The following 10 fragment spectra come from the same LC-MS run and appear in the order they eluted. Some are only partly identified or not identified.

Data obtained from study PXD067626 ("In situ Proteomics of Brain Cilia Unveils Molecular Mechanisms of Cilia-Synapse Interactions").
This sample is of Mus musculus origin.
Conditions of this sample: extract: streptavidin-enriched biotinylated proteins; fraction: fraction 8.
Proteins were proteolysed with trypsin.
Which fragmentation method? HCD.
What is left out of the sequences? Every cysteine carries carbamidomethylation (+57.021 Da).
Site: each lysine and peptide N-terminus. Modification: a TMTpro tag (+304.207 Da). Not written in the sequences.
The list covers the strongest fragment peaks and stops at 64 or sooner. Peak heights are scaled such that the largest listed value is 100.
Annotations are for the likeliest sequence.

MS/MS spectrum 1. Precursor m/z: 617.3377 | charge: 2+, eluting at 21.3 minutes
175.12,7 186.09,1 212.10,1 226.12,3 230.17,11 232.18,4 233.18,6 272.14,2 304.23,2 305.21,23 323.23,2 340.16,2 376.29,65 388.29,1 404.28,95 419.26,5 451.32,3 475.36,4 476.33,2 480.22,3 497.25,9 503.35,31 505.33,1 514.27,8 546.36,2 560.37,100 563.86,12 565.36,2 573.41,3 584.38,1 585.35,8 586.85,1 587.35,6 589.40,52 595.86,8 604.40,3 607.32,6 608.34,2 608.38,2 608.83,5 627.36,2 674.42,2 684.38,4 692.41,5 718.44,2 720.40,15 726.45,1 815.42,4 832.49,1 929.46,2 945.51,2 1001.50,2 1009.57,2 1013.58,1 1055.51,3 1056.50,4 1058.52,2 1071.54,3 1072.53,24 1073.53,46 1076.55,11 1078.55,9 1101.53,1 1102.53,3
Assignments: 175.12 y_1; 272.14 y_2-NH3; 305.21 whole tag; 419.26 b_1; 497.25 y_4-NH3; 514.27 y_4; 607.32 b_3; 608.34 precursor-H2O(2+); 608.83 precursor-NH3(2+); 627.36 y_5; 684.38 y_6; 692.41 a_4; 720.40 b_4; 815.42 y_7; 945.51 b_6
Matches:
#1 NMGLPQNR (high)
Modifications: only the fixed ones
Bonds covered: 6 of 7

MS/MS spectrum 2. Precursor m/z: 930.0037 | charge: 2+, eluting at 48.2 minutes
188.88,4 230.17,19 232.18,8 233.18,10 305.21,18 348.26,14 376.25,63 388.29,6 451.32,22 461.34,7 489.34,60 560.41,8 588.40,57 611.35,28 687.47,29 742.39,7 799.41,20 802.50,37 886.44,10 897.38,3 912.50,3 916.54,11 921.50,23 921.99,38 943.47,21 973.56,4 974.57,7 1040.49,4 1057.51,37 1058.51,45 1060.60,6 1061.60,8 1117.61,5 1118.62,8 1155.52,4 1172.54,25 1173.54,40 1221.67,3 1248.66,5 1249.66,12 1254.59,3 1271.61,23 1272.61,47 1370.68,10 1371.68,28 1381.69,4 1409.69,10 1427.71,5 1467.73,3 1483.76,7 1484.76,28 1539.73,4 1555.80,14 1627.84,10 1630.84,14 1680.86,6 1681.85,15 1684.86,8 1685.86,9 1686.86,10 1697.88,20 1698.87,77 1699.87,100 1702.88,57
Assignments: 305.21 whole tag; 348.26 a_1; 376.25 b_1; 451.32 y_1; 461.34 a_2; 489.34 b_2; 560.41 a_3; 588.40 b_3; 611.35 y_2; 687.47 b_4; 742.39 y_3; 799.41 y_4; 802.50 b_5; 886.44 y_5; 916.54 b_6; 943.47 y_6; 973.56 b_7; 1040.49 y_7-NH3; 1057.51 y_7; 1058.51 y_7 13C; 1060.60 b_8; 1117.61 b_9; 1155.52 y_8-NH3; 1172.54 y_8; 1248.66 b_10; 1271.61 y_9; 1370.68 y_10; 1483.76 y_11
Matches:
#1 ALVVDNGSGMCK (very high)
Modifications: only the fixed ones
Bonds covered: 11 of 11

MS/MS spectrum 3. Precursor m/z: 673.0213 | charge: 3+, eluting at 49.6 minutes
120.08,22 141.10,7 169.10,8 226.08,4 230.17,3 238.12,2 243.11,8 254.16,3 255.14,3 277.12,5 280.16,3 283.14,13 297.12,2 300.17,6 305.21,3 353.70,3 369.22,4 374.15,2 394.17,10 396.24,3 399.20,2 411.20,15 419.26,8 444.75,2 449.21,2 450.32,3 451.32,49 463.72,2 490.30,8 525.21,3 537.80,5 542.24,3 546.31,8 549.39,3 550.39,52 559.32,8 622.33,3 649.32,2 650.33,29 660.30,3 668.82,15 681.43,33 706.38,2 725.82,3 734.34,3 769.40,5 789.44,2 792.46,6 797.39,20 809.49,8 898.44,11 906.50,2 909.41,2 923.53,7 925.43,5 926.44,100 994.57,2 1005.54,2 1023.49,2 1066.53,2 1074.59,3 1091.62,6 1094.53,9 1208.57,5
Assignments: 120.08 Imm-F; 141.10 internal PA-CO; 169.10 internal PA; 243.11 internal NQ; 277.12 internal FE; 283.14 internal PAN; 305.21 whole tag; 374.15 internal NQM; 411.20 internal PANQ; 419.26 b_1; 451.32 y_1; 490.30 b_2; 537.80 y_7-NH3(2+); 542.24 internal PANQM; 546.31 y_7(2+); 550.39 y_2; 622.33 a_3; 650.33 b_3; 681.43 y_3; 769.40 a_4; 792.46 y_4-NH3; 797.39 b_4; 809.49 y_4; 898.44 a_5; 906.50 y_5-NH3; 909.41 b_5-NH3; 923.53 y_5; 926.44 b_5; 994.57 y_6; 1023.49 b_6; 1066.53 a_7; 1074.59 y_7-NH3; 1091.62 y_7; 1094.53 b_7; 1208.57 b_8
Matches:
#1 NACFEPANQMVK (very high)
Modifications: only the fixed ones
Bonds covered: 11 of 11

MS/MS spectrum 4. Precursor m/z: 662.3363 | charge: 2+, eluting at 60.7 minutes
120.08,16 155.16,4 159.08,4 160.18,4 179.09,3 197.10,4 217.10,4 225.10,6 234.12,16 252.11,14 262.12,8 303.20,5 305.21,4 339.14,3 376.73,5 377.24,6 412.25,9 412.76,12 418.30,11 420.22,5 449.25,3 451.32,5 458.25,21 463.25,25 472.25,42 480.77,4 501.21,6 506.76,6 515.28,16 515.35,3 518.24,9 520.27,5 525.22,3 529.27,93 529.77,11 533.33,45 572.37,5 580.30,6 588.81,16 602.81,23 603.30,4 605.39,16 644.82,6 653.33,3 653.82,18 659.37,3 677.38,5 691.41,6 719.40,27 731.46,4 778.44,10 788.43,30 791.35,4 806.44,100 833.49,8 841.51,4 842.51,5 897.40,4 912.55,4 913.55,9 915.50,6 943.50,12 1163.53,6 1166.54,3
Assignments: 120.08 Imm-F; 197.10 internal SH-CO; 225.10 internal SH; 234.12 internal NF-CO; 252.11 internal HN; 262.12 internal NF; 305.21 whole tag; 339.14 internal SHN; 418.30 b_1; 463.25 b_5-H2O(2+); 472.25 b_5(2+); 501.21 y_4-NH3; 518.24 y_4; 520.27 b_6-H2O(2+); 525.22 internal WSHN; 529.27 b_6(2+); 533.33 b_2; 602.81 b_7(2+); 653.33 precursor-H2O(2+); 653.82 precursor-NH3(2+); 691.41 a_3; 719.40 b_3; 778.44 a_4; 788.43 b_4-H2O; 791.35 y_6; 806.44 b_4; 915.50 a_5; 943.50 b_5
Matches:
#1 LDWSHNFT (very high)
Modifications: only the fixed ones
Bonds covered: 7 of 7

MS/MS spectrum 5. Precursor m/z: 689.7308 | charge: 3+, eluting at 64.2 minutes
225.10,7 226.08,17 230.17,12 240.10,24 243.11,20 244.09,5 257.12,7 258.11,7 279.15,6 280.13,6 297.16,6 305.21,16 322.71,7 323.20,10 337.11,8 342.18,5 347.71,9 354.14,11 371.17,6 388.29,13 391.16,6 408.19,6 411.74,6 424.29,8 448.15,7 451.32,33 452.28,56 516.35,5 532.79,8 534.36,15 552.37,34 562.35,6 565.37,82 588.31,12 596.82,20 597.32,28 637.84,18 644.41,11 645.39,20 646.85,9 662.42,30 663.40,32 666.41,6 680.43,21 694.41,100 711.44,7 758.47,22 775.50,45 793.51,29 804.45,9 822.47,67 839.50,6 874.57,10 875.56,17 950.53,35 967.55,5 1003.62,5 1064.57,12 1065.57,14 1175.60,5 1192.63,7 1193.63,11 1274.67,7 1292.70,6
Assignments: 226.08 internal NQ(-nh3); 240.10 internal EQ-H2O; 243.11 internal QN; 257.12 internal QQ; 258.11 internal EQ; 305.21 whole tag; 354.14 internal QNQ(-nh3); 371.17 internal QQN; 424.29 a_1; 451.32 y_1; 452.28 b_1; 534.36 y_2-H2O; 552.37 y_2; 565.37 b_2; 662.42 y_3-H2O; 663.40 y_3-NH3; 666.41 a_3; 680.43 y_3; 694.41 b_3; 775.50 y_4-H2O; 793.51 y_4; 804.45 b_4-H2O; 822.47 b_4; 874.57 y_5-H2O; 875.56 y_5-NH3; 950.53 b_5; 1003.62 y_6; 1064.57 b_6; 1065.57 b_6 13C; 1175.60 b_7; 1274.67 b_8
Matches:
#1 FLEQQNQ(-nh3)VLQTK (very low)

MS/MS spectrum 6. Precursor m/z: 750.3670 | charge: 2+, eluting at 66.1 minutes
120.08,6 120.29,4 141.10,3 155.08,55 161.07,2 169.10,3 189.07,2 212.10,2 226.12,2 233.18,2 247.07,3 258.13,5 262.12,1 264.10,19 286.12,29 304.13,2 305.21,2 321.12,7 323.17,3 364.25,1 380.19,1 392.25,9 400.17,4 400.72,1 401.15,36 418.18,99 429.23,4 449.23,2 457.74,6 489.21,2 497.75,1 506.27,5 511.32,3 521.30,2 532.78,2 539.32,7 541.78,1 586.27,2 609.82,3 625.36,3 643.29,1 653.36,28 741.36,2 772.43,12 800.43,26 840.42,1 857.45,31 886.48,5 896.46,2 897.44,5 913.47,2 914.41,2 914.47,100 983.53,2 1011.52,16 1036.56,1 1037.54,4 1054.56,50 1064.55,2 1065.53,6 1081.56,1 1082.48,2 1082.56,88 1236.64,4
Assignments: 120.08 Imm-F; 141.10 internal PA-CO; 155.08 internal GP; 161.07 internal GM-CO; 169.10 internal PA; 189.07 internal GM; 212.10 internal GGP; 226.12 internal GPA; 247.07 y_2-NH3; 262.12 internal FN; 264.10 y_2; 286.12 internal PGM; 305.21 whole tag; 321.12 y_3; 323.17 internal GPAP; 364.25 a_1; 392.25 b_1; 400.17 y_4-H2O; 401.15 y_4-NH3; 418.18 y_4; 489.21 y_5; 511.32 a_2; 521.30 b_2-H2O; 539.32 b_2; 586.27 y_6; 625.36 a_3; 643.29 y_7; 653.36 b_3; 741.36 precursor-H2O(2+); 772.43 a_4; 800.43 b_4; 840.42 b_5-NH3; 857.45 b_5; 886.48 a_6; 896.46 b_6-H2O; 897.44 b_6-NH3; 914.47 b_6; 983.53 a_7; 1011.52 b_7; 1054.56 a_8; 1064.55 b_8-H2O; 1065.53 b_8-NH3; 1082.56 b_8; 1236.64 b_10
Matches:
#1 SFNFGGPAPGMN (very high)
Modifications: only the fixed ones
Bonds covered: 10 of 11

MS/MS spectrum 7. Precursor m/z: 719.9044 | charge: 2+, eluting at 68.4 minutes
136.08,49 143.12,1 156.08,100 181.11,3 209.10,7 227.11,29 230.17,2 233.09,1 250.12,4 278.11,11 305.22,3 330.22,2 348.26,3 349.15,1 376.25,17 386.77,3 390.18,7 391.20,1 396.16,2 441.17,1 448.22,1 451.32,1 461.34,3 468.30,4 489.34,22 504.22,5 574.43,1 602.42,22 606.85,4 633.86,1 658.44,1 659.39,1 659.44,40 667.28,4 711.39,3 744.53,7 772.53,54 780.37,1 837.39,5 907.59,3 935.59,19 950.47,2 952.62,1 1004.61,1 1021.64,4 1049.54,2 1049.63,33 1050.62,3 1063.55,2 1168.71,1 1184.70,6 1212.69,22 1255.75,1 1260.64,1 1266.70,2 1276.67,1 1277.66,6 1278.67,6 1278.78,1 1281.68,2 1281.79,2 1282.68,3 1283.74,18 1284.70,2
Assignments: 136.08 Imm-Y; 156.08 y_1; 209.10 y_2-H2O; 227.11 y_2; 250.12 internal YN-CO; 278.11 internal YN; 305.22 whole tag; 348.26 a_1; 349.15 internal NYA; 376.25 b_1; 390.18 y_3; 391.20 internal LYN; 441.17 internal YNY; 448.22 internal GLYN; 461.34 a_2; 489.34 b_2; 504.22 y_4; 574.43 a_3; 602.42 b_3; 659.44 b_4; 667.28 y_5; 711.39 precursor-NH3(2+); 744.53 a_5; 772.53 b_5; 780.37 y_6; 837.39 y_7; 907.59 a_6; 935.59 b_6; 950.47 y_8; 1021.64 a_7; 1049.63 b_7; 1063.55 y_9; 1184.70 a_8; 1212.69 b_8; 1266.70 b_9-NH3; 1283.74 b_9
Matches:
#1 AIIGLYNYAH (very high)
Modifications: only the fixed ones
Bonds covered: 9 of 9

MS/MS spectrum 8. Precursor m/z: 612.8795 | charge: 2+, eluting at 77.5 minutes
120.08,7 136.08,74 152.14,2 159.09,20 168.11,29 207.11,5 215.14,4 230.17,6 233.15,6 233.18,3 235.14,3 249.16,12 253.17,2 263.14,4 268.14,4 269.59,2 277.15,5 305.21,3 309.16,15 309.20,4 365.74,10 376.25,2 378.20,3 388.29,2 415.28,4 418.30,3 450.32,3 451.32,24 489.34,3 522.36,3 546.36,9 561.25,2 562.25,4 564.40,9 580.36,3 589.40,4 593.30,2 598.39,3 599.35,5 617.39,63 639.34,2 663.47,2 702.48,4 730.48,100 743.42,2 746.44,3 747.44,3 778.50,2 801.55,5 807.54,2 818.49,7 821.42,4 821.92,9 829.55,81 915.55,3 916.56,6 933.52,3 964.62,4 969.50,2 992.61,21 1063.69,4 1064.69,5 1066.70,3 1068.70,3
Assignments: 136.08 Imm-Y; 215.14 y_2-H2O; 233.15 y_2; 235.14 internal VY-CO; 249.16 internal YI-CO; 263.14 internal VY; 277.15 internal YI; 305.21 whole tag; 376.25 b_1; 378.20 y_3-H2O; 489.34 b_2; 546.36 b_3; 589.40 a_4; 617.39 b_4; 702.48 a_5; 730.48 b_5; 801.55 a_6; 829.55 b_6; 964.62 a_7; 992.61 b_7
Matches:
#1 ALGAIVYIT (very high)
Modifications: only the fixed ones
Bonds covered: 7 of 8

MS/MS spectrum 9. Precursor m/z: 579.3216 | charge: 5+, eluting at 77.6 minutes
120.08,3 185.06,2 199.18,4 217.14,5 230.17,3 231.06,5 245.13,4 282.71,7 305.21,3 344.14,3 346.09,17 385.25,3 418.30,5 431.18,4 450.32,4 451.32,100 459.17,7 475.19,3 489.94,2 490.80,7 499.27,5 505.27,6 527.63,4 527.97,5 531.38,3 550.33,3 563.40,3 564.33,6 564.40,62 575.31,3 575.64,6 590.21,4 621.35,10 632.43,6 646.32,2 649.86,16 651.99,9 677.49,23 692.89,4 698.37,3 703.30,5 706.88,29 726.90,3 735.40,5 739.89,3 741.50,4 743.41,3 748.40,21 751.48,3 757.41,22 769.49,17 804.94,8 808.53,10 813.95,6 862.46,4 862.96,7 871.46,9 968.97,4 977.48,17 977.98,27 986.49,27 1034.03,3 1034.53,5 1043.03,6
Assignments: 120.08 Imm-F; 217.14 internal IM-CO; 231.06 internal DN(deam); 245.13 internal IM; 282.71 y_2(2+); 305.21 whole tag; 344.14 internal LDN(deam); 346.09 internal DN(deam)D; 385.25 b_4(2+); 418.30 b_1; 451.32 y_1; 459.17 internal LDN(deam)D; 475.19 internal N(deam)DIM; 490.80 b_6(2+); 531.38 b_2; 564.33 b_7(2+); 564.40 y_2; 621.35 b_8(2+); 632.43 b_3; 649.86 b_9(2+); 677.49 y_3; 698.37 b_10-NH3(2+); 706.88 b_10(2+); 741.50 a_4; 748.40 b_11-H2O(2+); 751.48 b_4-H2O; 757.41 b_11(2+); 769.49 b_4; 804.94 b_12-H2O(2+); 808.53 y_4; 813.95 b_12(2+); 862.46 b_13-H2O(2+); 862.96 b_13-NH3(2+); 871.46 b_13(2+); 977.48 b_15-H2O(2+); 977.98 b_15-NH3(2+); 986.49 b_15(2+); 1034.03 b_16-H2O(2+); 1034.53 b_16-NH3(2+); 1043.03 b_16(2+)
Matches:
#1 IITHPNFNGNTLDN(deam)DIMLIK (high)
Modifications: deamidation on N14
Bonds covered: 17 of 19

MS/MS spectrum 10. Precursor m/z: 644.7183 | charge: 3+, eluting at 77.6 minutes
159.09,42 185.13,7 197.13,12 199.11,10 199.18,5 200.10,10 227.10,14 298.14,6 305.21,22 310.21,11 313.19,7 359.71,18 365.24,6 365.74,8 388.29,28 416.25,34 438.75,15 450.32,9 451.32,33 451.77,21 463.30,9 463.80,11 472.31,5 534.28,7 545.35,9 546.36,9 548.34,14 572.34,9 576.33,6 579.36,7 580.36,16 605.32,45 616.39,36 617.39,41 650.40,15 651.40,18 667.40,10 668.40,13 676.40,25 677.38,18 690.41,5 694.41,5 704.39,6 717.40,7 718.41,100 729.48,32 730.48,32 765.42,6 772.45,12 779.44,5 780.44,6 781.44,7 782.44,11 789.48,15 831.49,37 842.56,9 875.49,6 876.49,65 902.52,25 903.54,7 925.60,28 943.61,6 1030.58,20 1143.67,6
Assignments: 305.21 whole tag; 313.19 internal LAQ; 451.32 y_1; 534.28 b_2; 548.34 y_2; 605.32 b_3; 676.40 y_3; 690.41 a_4; 718.41 b_4; 772.45 y_4-NH3; 789.48 y_4; 831.49 b_5; 902.52 b_6; 1030.58 b_7; 1143.67 b_8
Matches:
#1 DNALLAQLIQD(-h2o)K (moderate)